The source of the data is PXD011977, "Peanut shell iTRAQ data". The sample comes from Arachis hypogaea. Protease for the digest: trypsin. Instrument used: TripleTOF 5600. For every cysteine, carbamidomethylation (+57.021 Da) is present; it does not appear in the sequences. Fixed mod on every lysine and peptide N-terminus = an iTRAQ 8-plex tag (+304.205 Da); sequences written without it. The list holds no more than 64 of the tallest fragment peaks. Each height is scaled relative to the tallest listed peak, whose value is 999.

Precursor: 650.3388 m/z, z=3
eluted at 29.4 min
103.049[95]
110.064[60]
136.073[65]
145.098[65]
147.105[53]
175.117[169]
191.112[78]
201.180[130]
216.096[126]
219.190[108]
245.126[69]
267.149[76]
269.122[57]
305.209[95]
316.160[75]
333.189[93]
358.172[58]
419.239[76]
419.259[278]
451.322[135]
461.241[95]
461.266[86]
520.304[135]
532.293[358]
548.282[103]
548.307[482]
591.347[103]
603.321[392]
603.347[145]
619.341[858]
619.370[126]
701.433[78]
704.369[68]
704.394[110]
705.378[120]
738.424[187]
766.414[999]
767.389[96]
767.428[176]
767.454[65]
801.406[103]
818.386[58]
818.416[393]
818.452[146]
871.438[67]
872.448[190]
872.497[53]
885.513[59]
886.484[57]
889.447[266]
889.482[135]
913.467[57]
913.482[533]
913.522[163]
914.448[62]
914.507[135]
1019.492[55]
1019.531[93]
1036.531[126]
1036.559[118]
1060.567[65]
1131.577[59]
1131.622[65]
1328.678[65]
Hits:
* NEAFFFANTAAQASR 0.99
Mods: only the fixed ones | Molecular formula: C80[13C]7H129N24[15N]O26 | Monoisotopic mass: 1947.9746 Da | Share of listed intensity explained: 55% | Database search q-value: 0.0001 | Protein: 5-methyltetrahydropteroyltriglutamate--homocysteine S-methyltransferase (Ahy_B06g084100, A0A444YR86) | Species: Arachis hypogaea | Observed mass: 1947.995 Da | Stretches of unproven order: A13-S14
Ion assignments: 175.117: y1, 216.096: internal NT, 245.126: y2-NH3, 316.160: y3-NH3, 333.189: y3, 358.172: internal ANTA, 419.259: b1, 461.241: y4, 520.304: a2, 532.293: y5, 548.307: b2, 591.347: a3, 603.321: y6, 619.341: b3, 704.369: y7, 766.414: b4, 818.416: y8, 871.438: y9-H2O, 889.447: y9, 913.467: b5, 1019.492: y10-NH3, 1036.531: y10, 1131.577: b7, 1328.678: b9-H2O